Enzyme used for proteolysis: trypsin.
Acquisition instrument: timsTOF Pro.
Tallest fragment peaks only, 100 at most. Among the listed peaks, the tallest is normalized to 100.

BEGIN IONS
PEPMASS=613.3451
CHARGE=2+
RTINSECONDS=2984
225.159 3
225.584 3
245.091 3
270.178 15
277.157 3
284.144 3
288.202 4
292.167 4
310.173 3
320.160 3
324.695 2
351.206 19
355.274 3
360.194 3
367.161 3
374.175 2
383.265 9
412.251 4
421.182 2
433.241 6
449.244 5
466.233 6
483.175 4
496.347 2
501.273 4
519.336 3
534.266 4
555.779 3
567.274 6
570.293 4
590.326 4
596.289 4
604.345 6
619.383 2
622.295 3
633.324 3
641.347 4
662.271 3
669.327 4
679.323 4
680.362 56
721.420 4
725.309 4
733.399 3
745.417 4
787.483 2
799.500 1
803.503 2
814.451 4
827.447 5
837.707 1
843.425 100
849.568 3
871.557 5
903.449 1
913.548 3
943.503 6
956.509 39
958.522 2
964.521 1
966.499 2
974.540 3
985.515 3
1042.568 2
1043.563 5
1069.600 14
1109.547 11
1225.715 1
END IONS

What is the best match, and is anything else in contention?
- GVLIYLTDFGK, very strong

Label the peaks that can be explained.
270.178 [b3], 277.157 [int IY], 284.144 [y5 2+], 351.206 [y3], 383.265 [b4], 466.233 [y4], 567.274 [y5], 604.345 [p-H2O 2+], 680.362 [y6], 843.425 [y7], 956.509 [y8], 1069.600 [y9]